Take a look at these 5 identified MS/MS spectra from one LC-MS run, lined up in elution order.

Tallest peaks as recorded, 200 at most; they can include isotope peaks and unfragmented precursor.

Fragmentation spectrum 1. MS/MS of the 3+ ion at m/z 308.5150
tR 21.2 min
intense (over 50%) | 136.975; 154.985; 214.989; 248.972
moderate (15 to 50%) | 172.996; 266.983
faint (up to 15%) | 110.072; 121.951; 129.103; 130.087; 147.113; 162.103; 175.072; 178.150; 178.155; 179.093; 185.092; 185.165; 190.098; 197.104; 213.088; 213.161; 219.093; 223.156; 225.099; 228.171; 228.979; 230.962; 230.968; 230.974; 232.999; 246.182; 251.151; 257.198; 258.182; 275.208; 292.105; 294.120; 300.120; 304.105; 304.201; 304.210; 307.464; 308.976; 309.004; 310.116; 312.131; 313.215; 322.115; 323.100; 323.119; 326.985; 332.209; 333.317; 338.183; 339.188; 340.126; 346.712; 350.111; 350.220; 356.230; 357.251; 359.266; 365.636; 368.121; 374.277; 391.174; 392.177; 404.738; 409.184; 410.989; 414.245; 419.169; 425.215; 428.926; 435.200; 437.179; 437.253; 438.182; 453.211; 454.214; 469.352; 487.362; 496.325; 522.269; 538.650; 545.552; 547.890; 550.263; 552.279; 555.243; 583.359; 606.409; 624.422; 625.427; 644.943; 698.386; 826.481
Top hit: PDSHIVKK (probable)
Mass error: -0.5 ppm | Protein match: KIF-binding protein (KIFBP, Q96EK5) | Taxon: Homo sapiens | Stretches of unproven order: none
Peaks accounted for:
110.072 → H immonium
129.103 → y1-H2O
130.087 → y1-NH3
147.113 → y1
185.092 → a2
213.088 → b2
219.093 → b4(2+)
257.198 → y2-H2O
258.182 → y2-NH3
275.208 → y2
300.120 → b3
304.201 → y5-NH3(2+)
356.230 → y6(2+)
357.251 → y3-NH3
374.277 → y3
404.738 → y7-H2O(2+)
409.184 → a4
419.169 → b4-H2O
437.179 → b4
438.182 → b4 13C
469.352 → y4-H2O
487.362 → y4
522.269 → a5
550.263 → b5
624.422 → y5
625.427 → y5 13C
826.481 → y7

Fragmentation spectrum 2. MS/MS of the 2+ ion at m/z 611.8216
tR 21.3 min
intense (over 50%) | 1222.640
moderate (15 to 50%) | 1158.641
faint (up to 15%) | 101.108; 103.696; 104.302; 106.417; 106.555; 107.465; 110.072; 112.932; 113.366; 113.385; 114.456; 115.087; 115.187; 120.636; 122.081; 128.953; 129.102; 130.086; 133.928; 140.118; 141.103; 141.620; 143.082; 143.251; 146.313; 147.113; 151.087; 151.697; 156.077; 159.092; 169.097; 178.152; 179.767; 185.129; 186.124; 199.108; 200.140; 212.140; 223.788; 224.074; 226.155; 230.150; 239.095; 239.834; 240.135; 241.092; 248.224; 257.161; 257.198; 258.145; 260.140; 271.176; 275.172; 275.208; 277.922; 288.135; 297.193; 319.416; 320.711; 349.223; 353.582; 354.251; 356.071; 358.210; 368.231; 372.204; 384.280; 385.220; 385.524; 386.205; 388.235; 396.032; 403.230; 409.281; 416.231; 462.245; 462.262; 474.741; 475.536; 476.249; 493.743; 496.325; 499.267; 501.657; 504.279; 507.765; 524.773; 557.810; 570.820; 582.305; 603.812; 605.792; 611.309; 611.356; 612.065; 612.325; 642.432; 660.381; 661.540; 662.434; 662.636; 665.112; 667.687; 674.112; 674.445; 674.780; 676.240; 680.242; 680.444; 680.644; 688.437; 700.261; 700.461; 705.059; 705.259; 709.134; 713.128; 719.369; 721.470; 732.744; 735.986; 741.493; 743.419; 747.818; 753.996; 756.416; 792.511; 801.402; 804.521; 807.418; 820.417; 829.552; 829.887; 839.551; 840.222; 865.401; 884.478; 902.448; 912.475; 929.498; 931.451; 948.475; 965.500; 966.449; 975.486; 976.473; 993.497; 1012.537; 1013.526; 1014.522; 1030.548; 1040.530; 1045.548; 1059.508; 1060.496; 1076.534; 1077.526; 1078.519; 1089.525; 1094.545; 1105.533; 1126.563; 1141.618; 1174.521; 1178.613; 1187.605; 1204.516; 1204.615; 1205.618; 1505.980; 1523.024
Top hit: KTWM(ox)RTQQK (probable)
Mass error: -0.1 ppm | Protein match: FAD-linked sulfhydryl oxidase ALR (GFER, P55789) | Taxon: Homo sapiens | Stretches of unproven order: none
Peaks accounted for:
101.108 → a1
129.102 → y1-H2O
130.086 → y1-NH3
147.113 → y1
159.092 → W immonium
212.140 → b2-H2O
230.150 → b2
257.161 → y2-H2O
258.145 → y2-NH3
275.172 → y2
385.220 → y3-H2O
386.205 → y3-NH3
388.235 → a3
403.230 → y3
416.231 → b3
474.741 → b7(2+)
499.267 → b4-CH4SO
504.279 → y4
660.381 → y5
719.369 → b5
743.419 → y6-CH4SO
756.416 → b6-CH4SO
807.418 → y6
820.417 → b6
884.478 → b7-CH4SO
929.498 → y7-CH4SO
931.451 → b7-NH3
948.475 → b7
975.486 → y7-H2O
976.473 → y7-NH3
993.497 → y7
1012.537 → b8-CH4SO
1030.548 → y8-CH4SO
1059.508 → b8-NH3
1076.534 → b8
1094.545 → y8
1222.640 → precursor

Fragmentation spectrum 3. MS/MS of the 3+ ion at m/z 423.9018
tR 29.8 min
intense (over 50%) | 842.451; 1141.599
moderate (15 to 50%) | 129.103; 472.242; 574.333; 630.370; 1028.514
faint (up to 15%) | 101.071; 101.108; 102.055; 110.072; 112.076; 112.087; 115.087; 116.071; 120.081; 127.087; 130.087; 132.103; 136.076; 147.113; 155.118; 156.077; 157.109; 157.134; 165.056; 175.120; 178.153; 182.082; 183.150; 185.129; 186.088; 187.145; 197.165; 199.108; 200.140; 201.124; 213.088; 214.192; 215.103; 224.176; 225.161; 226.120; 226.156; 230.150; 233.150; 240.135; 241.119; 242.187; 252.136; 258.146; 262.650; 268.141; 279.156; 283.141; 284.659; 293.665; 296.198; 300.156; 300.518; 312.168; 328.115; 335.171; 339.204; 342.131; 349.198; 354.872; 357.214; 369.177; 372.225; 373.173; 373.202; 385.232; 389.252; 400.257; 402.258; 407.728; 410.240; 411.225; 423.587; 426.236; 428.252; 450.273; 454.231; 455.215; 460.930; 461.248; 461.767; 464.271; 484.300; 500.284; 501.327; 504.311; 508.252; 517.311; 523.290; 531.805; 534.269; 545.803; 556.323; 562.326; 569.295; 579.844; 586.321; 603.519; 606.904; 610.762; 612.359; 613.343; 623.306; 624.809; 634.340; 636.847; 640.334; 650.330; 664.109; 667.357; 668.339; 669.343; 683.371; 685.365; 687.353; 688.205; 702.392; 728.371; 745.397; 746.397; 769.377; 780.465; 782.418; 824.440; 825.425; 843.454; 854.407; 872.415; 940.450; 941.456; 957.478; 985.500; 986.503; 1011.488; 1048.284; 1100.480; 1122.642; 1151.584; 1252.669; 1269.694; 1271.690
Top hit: KLADPDEVARR (confident)
Mass error: -0.1 ppm | Protein match: Protein C-ets-2 (ETS2, P15036) | Taxon: Homo sapiens | Stretches of unproven order: A9-R10
Peaks accounted for:
101.108 → a1
102.055 → E immonium
112.087 → R-NH3 immonium
157.109 → y1-H2O
157.134 → int. LA-CO
175.120 → y1
185.129 → int. LA
213.088 → int. DP
214.192 → a2
224.176 → b2-H2O
225.161 → b2-NH3
242.187 → b2
296.198 → b3-NH3
300.156 → int. LAD
328.115 → int. DPD
342.131 → int. PDE
373.202 → y6(2+)
385.232 → y3-NH3
400.257 → a4
402.258 → y3
410.240 → b4-H2O
411.225 → b4-NH3
428.252 → b4
484.300 → y4-NH3
501.327 → y4
612.359 → y5-H2O
613.343 → y5-NH3
623.306 → b6-NH3
630.370 → y5
640.334 → b6
668.339 → int. PDEVAR
669.343 → int. PDEVAR 13C
728.371 → y6-NH3
745.397 → y6
746.397 → y6 13C
769.377 → b7
824.440 → y7-H2O
825.425 → y7-NH3
842.451 → y7
843.454 → y7 13C
940.450 → y8-NH3
941.456 → y8-NH3 13C
957.478 → y8
1011.488 → y9-NH3
1028.514 → y9
1141.599 → y10
1269.694 → precursor

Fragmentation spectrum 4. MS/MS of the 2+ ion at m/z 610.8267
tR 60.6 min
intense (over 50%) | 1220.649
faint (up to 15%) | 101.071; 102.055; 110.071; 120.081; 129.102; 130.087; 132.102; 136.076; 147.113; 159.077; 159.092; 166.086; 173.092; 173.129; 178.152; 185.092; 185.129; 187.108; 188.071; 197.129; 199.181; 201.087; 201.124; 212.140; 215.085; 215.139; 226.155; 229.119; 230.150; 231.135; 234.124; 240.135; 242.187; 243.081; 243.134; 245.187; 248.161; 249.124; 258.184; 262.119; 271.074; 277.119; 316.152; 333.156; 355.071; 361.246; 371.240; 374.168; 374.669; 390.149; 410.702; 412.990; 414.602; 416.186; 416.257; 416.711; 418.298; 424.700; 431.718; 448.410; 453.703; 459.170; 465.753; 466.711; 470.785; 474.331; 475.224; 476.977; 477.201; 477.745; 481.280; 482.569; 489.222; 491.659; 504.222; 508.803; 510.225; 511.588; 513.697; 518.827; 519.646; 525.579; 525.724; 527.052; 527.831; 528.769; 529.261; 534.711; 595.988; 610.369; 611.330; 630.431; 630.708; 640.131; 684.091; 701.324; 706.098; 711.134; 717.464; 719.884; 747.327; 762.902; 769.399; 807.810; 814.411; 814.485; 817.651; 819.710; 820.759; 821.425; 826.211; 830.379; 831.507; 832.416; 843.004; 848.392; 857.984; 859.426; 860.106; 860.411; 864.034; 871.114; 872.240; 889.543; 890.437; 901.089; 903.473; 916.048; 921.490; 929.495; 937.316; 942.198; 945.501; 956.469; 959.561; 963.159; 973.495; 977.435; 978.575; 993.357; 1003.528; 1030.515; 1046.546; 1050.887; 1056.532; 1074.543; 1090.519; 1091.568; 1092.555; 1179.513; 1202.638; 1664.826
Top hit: (pyro)-QMFNSRILTK (confident)
Mass error: +0.4 ppm | Protein match: Nucleolar protein 11 (NOL11, Q9H8H0) | Taxon: Homo sapiens | Stretches of unproven order: Q1-M2
Peaks accounted for:
101.071 → Q immonium
120.081 → F immonium
129.102 → y1-H2O
130.087 → y1-NH3
147.113 → y1
215.085 → a2
230.150 → y2-H2O
231.135 → y2-NH3
243.081 → b2
248.161 → y2
361.246 → y3
374.168 → b6(2+)
390.149 → b3
416.257 → y7(2+)
474.331 → y4
481.280 → y8-NH3(2+)
528.769 → b9-H2O(2+)
529.261 → b9-NH3(2+)
630.431 → y5
717.464 → y6
747.327 → b6
814.485 → y7-NH3
831.507 → y7
832.416 → a7
860.411 → b7
945.501 → a8
956.469 → b8-NH3
973.495 → b8
978.575 → y8
1046.546 → a9
1056.532 → b9-H2O
1074.543 → b9
1220.649 → precursor

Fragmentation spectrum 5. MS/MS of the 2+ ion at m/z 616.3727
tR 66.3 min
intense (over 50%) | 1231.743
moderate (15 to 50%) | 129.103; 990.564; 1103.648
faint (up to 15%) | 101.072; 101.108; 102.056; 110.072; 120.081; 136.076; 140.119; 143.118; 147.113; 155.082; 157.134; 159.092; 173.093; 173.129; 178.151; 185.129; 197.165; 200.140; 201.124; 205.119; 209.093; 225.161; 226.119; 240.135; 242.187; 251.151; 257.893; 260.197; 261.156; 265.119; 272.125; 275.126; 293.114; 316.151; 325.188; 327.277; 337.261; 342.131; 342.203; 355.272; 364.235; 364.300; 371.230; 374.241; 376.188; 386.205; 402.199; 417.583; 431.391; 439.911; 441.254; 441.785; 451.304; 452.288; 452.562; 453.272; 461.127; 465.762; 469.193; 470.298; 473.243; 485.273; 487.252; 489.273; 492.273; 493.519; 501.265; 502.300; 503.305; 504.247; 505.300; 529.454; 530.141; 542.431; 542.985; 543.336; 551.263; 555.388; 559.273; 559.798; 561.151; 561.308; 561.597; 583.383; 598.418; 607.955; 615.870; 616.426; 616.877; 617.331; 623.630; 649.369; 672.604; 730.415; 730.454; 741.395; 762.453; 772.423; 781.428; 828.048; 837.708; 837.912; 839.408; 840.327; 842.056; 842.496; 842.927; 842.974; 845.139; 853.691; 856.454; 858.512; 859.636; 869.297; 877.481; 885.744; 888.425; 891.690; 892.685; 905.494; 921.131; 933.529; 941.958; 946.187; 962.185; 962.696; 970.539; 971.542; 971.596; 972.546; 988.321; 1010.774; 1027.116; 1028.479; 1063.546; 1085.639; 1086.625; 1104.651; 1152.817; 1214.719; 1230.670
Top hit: KILDLFQLNK (confident)
Mass error: -2.2 ppm | Protein match: Lysine-specific demethylase 5B (KDM5B, Q9UGL1) | Taxon: Homo sapiens | Stretches of unproven order: none
Peaks accounted for:
101.072 → Q immonium
101.108 → a1
120.081 → F immonium
129.103 → y1-H2O
147.113 → y1
225.161 → b2-NH3
242.187 → b2
261.156 → y2
325.188 → y5(2+)
327.277 → a3
337.261 → b3-H2O
342.203 → int. ILD
355.272 → b3
374.241 → y3
376.188 → int. DLF
452.288 → b4-H2O
453.272 → b4-NH3
470.298 → b4
485.273 → y4-NH3
489.273 → int. LDLF
502.300 → y4
503.305 → y4 13C
504.247 → int. DLFQ
555.388 → a5
583.383 → b5
649.369 → y5
730.454 → b6
762.453 → y6
858.512 → b7
877.481 → y7
971.596 → b8
990.564 → y8
1085.639 → b9
1086.625 → y9-NH3
1103.648 → y9
1104.651 → y9 13C
1231.743 → precursor

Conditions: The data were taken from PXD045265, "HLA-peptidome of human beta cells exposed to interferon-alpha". Organism(s): Homo sapiens. Immunopeptidomics of the human ECN90 beta-cell line, resting or exposed to interferon-alpha, to see how the cytokine changes the HLA class I peptide repertoire. Only interferon-alpha-treated runs are present in this subset, with biological replicates split into odd and even HPLC fractions. Sample conditions: strain: ECN90 beta-cell line; material: pancreatic beta cells; treatment: interferon-alpha; fraction: even HPLC fractions pool. Was there a digestion step? No, the peptides were measured without protease treatment. Instrument for these spectra: Q Exactive HF.